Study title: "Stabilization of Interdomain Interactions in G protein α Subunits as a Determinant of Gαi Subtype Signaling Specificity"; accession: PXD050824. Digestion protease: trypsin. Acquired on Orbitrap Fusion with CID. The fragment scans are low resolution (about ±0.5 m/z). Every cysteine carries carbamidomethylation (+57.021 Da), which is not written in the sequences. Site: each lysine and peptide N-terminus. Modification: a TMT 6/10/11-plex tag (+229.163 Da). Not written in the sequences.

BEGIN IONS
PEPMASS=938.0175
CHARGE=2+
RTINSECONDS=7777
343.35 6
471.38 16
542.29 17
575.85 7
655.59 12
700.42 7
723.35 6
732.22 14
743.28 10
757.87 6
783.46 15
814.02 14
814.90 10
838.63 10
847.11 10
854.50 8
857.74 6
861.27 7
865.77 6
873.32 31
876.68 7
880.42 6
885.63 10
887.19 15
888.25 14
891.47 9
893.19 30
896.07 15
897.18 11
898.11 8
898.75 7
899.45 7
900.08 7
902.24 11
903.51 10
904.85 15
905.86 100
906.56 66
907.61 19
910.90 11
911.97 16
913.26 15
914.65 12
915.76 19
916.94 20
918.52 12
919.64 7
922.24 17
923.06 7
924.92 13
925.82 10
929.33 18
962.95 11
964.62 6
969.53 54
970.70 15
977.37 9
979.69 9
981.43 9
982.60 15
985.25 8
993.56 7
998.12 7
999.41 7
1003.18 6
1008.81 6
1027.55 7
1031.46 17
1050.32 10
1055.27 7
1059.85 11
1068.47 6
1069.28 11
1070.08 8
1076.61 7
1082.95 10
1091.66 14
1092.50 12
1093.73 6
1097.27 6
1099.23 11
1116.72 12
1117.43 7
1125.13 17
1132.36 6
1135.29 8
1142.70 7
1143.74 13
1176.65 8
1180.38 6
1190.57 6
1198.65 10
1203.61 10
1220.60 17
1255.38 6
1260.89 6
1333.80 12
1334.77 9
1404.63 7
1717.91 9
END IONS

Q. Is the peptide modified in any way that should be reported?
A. Modifications to report: none.

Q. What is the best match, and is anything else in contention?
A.
1) LQALQADYQALQQR (confidence 99%)

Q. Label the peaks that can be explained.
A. y6 = 743.28 | y7 = 906.56 | y9 = 1092.50 | y10 = 1220.60 | y11 = 1333.80 | y12 = 1404.63 | b1 = 343.35 | b2 = 471.38 | b3 = 542.29 | b5 = 783.46 | b6 = 854.50 | b7 = 969.53 | y13-H2O++ = 757.87 | y7 isotope = 907.61 | b7 isotope = 970.70 | y11 isotope = 1334.77

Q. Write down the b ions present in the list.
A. b1, b2, b3, b5, b6 and b7.